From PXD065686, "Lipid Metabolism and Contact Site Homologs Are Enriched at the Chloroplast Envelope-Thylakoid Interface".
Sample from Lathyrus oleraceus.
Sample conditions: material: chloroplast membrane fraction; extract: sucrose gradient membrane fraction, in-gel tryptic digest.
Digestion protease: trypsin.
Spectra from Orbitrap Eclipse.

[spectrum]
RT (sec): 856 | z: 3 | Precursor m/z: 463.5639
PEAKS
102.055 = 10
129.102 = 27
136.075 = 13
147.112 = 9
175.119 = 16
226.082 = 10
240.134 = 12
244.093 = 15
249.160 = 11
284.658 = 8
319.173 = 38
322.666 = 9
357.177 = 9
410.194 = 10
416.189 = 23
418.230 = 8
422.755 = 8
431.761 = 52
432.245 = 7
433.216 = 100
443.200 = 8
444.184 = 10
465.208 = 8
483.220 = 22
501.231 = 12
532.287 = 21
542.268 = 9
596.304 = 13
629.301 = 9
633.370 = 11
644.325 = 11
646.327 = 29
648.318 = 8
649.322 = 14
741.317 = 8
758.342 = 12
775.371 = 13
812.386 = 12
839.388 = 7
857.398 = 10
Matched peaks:
175.12 → y1 +R
319.17 → y3 +GS
433.22 → y4 +N
532.29 → y5 +V
646.33 → y6 +N
775.37 → y7 +E
501.23 → b4
857.40 → b7 +IEN
416.19 → y4-NH3
629.30 → y6-NH3
758.34 → y7-NH3
240.13 → b2-H2O
483.22 → b4-H2O
596.30 → b5-H2O
839.39 → b7-H2O
102.06 → a1
226.08 → NE-H2O internal
244.09 → NE internal
357.18 → NEI internal
Leading candidate: EKNEIENVNGSR (99%)
PTMs: none
Molecular formula: C55H93N19O23
Calculated monoisotopic mass: 1387.6692 Da
Precursor mass error: +0.5 ppm
Matched intensity: 60%
Cleavages seen: 7 of 11
Protein: Uncharacterized protein (KIW84_064008, A0A9D4WBJ9)
Location: 190-201
Organism: Pisum sativum